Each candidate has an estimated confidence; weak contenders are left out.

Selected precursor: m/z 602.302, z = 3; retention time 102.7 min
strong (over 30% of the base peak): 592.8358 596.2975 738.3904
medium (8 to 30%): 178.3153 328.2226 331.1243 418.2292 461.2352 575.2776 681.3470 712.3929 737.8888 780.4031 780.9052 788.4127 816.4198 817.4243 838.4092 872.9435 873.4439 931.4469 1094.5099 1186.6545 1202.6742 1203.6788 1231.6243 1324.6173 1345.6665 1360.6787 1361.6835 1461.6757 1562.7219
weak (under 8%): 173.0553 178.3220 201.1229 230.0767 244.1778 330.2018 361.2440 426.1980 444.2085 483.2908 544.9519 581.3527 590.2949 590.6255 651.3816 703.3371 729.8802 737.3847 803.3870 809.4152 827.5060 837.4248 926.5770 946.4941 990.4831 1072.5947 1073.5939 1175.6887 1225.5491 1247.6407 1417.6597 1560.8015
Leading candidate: DGGTINQIDYMVHTLK
Reliability: 0.99
Competing matches: none
PTMs: none
Backbone bonds with an ion: 15 of 15
Order not shown by the fragments: none
Fragment assignments: 173.0553 is b2, 230.0767 is b3, 244.1778 is z2, 331.1243 is b4, 361.2440 is y3, 426.1980 is b5-H2O, 444.2085 is b5, 461.2352 is c5, 483.2908 is z4+H, 544.9519 is y14(3+), 575.2776 is c6, 581.3527 is z5, 596.2975 is p-H2O(3+), 681.3470 is y11(2+), 703.3371 is c7, 712.3929 is z6, 729.8802 is z12(2+), 737.8888 is y12(2+), 738.3904 is y12(2+) isotope, 780.4031 is z13(2+), 780.9052 is z13(2+) isotope, 788.4127 is y13(2+), 816.4198 is c8, 837.4248 is z15(2+), 838.4092 is c15(2+), 931.4469 is c9, 990.4831 is z8, 1094.5099 is c10, 1225.5491 is c11, 1231.6243 is z10, 1247.6407 is y10, 1324.6173 is c12, 1345.6665 is z11, 1361.6835 is y11, 1461.6757 is c13, 1560.8015 is z13+H, 1562.7219 is c14

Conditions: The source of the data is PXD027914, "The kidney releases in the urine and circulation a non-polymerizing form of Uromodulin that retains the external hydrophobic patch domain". Recorded for this sample: organism: Homo sapiens; method: Orbitrap Fusion Lumos, trypsin digest, EThcD. Enzyme: trypsin. Ion dissociation was performed by EThcD.